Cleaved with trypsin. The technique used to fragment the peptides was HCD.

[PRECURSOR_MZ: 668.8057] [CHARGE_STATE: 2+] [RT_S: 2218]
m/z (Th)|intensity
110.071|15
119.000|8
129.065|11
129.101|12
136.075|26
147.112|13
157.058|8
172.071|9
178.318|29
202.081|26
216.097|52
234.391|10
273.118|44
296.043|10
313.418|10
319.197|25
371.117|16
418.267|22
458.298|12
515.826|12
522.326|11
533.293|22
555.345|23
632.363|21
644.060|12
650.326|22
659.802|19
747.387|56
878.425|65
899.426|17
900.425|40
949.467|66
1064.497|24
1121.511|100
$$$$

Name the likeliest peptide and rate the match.
TNGDAMDVDVATK
How sure: secure
Also possible: none

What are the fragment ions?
{"147.112": "y1", "319.197": "y3", "418.267": "y4", "533.293": "y5", "632.363": "y6", "747.387": "y7", "878.425": "y8", "949.467": "y9", "1064.497": "y10", "1121.511": "y11", "216.097": "b2", "273.118": "b3", "129.101": "y1-H2O", "371.117": "b4-NH3", "659.802": "prec-H2O++", "172.071": "int NG"}

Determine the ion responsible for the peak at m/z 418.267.
Identity of m/z 418.267: y4 - the last 4 residues (VATK), charge 1+.

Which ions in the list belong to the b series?
b2 and b3.